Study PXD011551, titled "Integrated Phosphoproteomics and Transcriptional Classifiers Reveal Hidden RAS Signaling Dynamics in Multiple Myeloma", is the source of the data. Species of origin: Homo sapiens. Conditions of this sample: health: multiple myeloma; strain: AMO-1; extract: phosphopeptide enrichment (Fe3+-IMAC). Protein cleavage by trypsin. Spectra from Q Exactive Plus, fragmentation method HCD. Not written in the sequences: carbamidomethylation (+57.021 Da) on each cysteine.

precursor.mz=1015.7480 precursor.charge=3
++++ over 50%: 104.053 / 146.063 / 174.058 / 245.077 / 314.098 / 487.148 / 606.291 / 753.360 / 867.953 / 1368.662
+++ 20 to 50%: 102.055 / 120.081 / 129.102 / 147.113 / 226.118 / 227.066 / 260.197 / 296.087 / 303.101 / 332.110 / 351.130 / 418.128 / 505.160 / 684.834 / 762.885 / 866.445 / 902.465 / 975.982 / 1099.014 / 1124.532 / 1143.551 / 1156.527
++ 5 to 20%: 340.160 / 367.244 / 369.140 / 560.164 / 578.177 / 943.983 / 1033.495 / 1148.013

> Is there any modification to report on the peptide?
Yes, as follows: acetylation on the N-terminus, oxidation on M9 and phosphorylation on S10.

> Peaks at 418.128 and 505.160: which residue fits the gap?
Here the gap is 87.032, a match for serine (S) with its residue mass of 87.032.

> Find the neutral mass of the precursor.
By the relation M = (m/z − 1.00728) × 3, M is 3044.222 Da.

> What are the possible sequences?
{"[Acetyl]-MEDSMDMDM[Oxidation]S[Phospho]PLRPQNYLFGCELK": "98%"}

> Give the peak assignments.
102.055 -> immonium E | 104.053 -> immonium M | 120.081 -> immonium F | 129.102 -> y1-H2O | 146.063 -> a1 | 147.113 -> y1 | 174.058 -> b1 | 226.118 -> internal-PQ | 227.066 -> internal-ED-H2O | 245.077 -> internal-ED | 260.197 -> y2 | 303.101 -> b2 | 314.098 -> internal-EDS-H2O | 332.110 -> internal-EDS | 340.160 -> internal-PQN | 367.244 -> internal-PLR | 418.128 -> b3 | 487.148 -> b4-H2O | 505.160 -> b4 | 606.291 -> y5 | 684.834 -> y11^2 | 753.360 -> y6 | 762.885 -> y12^2 | 866.445 -> y7 | 867.953 -> y14^2 | 902.465 -> y15-H3PO4^2 | 975.982 -> y16-H3PO4^2 | 1033.495 -> y17-H3PO4^2 | 1099.014 -> y18-H3PO4^2 | 1143.551 -> y9 | 1148.013 -> y18^2 | 1156.527 -> y19-H3PO4^2 | 1368.662 -> y11

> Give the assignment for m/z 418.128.
Peak m/z 418.128 -> b3: the first 3 residues (MED), charge 1+.

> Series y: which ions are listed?
y1, y2, y5, y6, y7, y9, y11, y12, y14 and y18.

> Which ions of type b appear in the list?
b1, b2, b3 and b4.

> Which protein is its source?
Nucleophosmin (NPM1, P06748), residues 1 to 24.